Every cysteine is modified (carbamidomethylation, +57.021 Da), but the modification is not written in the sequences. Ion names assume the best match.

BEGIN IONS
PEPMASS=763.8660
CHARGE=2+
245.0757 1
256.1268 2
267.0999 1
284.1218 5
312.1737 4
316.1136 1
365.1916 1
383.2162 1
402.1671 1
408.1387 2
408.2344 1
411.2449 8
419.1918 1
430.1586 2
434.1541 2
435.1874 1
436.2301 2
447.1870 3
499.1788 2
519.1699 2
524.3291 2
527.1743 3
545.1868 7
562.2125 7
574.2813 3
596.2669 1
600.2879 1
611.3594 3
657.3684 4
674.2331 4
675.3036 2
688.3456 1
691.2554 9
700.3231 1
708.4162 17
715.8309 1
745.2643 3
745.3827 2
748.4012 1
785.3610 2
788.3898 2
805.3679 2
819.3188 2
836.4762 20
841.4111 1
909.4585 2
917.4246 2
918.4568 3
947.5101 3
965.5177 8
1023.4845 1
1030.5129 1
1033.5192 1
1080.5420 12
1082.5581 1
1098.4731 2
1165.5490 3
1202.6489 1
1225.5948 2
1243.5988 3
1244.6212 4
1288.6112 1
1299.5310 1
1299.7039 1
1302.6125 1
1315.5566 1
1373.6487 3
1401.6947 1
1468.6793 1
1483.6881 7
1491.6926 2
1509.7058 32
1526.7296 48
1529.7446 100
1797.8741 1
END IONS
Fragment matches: 312.1737 (y2 +HR), 411.2449 (y3 +V), 524.3291 (y4 +I), 611.3594 (y5 +S), 708.4162 (y6 +P), 383.2162 (y7++ +G), 836.4762 (y8 +A), 965.5177 (y9 +E), 1080.5420 (y10 +D), 1243.5988 (y11 +Y), 284.1218 (b2 +[Delta:H(2)C(2)]-QE), 447.1870 (b3 +Y), 562.2125 (b4 +D), 691.2554 (b5 +E), 819.3188 (b7 +AG), 748.4012 (y7-NH3), 947.5101 (y9-H2O), 1225.5948 (y11-H2O), 267.0999 (b2-NH3), 430.1586 (b3-NH3), 545.1868 (b4-NH3), 674.2331 (b5-NH3), 745.2643 (b6-NH3), 1098.4731 (b10-H2O), 256.1268 (a2), 419.1918 (a3), 1526.7296 (precursor), 316.1136 (int. DEA), 408.1387 (int. EYD)
Ranked matches:
- [Delta:H(2)C(2)]-QEYDEAGPSIVHR - 0.80

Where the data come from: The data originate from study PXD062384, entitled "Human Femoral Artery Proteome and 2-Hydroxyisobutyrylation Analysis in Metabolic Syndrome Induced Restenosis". This one is from Homo sapiens. Proteins were subjected to digestion with trypsin. Instrument = timsTOF Pro. Fragment peaks have been charge-reduced to 1+ wherever their charge could be determined.